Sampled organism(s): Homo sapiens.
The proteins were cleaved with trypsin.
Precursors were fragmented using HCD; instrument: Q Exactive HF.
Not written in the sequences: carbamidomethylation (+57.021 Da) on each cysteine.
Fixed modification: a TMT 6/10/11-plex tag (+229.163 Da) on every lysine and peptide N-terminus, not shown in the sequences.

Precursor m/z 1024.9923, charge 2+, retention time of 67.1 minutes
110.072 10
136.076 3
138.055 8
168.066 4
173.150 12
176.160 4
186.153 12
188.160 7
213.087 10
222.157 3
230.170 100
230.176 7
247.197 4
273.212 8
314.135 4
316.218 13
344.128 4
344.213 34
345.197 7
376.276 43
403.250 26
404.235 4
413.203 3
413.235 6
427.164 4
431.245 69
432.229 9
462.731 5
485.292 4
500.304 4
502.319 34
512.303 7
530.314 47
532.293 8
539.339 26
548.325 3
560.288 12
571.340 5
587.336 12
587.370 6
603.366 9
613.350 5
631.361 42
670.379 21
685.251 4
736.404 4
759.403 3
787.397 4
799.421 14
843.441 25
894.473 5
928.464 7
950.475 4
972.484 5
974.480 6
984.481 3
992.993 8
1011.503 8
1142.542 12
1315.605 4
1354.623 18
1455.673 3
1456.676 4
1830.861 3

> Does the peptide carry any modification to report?
Yes, this peptide has oxidation on M8.

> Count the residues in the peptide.
The peptide is 13 residues long.

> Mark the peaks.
{"y1": 376.276, "y2": 539.339, "y3": 670.379, "y4": 799.421, "y5": 928.464, "b1": 344.213, "b2": 431.245, "b3": 530.314, "b4": 631.361, "b6": 843.441, "b7": 974.480, "y6-64": 1011.503, "y7-64": 1142.542, "y9-64": 1354.623, "y10-64": 1455.673, "b2-18": 413.235, "b3-18": 512.303, "b4-18": 613.350, "b10-64": 1315.605, "a1": 316.218, "a2": 403.250, "a3": 502.319, "a4": 603.366, "precursor-64^2": 992.993, "internal PD": 213.087, "internal TPD": 314.135, "internal PDM": 344.128, "internal VTPD": 413.203, "Y immonium": 136.076, "whole tag": 230.170, "y10-64 isotope": 1456.676}

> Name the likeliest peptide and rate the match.
NSVTPDMM(+15.99)EEMYK (prob. 95%)

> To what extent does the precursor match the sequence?
The calculated value is m/z 1024.9908, and the resulting error is +1.5 ppm.

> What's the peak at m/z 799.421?
m/z 799.421 is assigned as y4, that is, the last 4 residues (EMYK), charge 1+.